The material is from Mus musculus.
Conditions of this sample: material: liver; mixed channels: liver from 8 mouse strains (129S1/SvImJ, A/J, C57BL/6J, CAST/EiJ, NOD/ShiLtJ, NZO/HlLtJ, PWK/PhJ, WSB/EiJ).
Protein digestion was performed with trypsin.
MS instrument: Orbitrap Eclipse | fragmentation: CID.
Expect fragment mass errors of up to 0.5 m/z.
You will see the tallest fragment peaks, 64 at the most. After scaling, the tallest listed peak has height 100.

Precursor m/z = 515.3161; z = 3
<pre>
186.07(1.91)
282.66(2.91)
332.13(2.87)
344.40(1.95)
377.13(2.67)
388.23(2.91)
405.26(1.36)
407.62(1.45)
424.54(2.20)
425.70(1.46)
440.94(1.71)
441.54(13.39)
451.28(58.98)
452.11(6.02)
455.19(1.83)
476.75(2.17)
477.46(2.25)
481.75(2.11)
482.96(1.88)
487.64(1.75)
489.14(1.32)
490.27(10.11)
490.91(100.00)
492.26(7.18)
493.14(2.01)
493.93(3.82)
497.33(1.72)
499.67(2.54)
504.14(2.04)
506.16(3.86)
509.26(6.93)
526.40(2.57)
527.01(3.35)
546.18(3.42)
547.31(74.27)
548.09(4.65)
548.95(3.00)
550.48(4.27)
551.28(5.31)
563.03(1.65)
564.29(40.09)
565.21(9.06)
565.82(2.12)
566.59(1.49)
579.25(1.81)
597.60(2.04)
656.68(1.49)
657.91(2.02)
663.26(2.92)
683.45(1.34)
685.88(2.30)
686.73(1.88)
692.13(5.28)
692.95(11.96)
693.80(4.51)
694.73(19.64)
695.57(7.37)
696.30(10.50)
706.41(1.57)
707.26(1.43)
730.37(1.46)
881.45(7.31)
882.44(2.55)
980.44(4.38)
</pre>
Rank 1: [TMTpro]-EYVGQVLK[TMTpro] [weak, 60%] / [TMTpro]-YDLGQVIK[TMTpro] [very weak, 30%]
The fragments do not clearly separate these candidates.
Precursor neutral mass: 1542.926 Da
Interpreted peaks under the best match:
ion	m/z
y1 +K[TMTpro]	451.28
y2 +L	564.29
y2^2	282.66
y3^2 +V	332.13
b3 +[TMTpro]-EYV	696.30
b4^2 +G	377.13
b5 +Q	881.45
b5^2	441.54
b6 +V	980.44
b6^2	490.91
b7^2 +L	547.31
b6-H2O^2	481.75
y1 isotope	452.11
y2 isotope	565.21
b5 isotope	882.44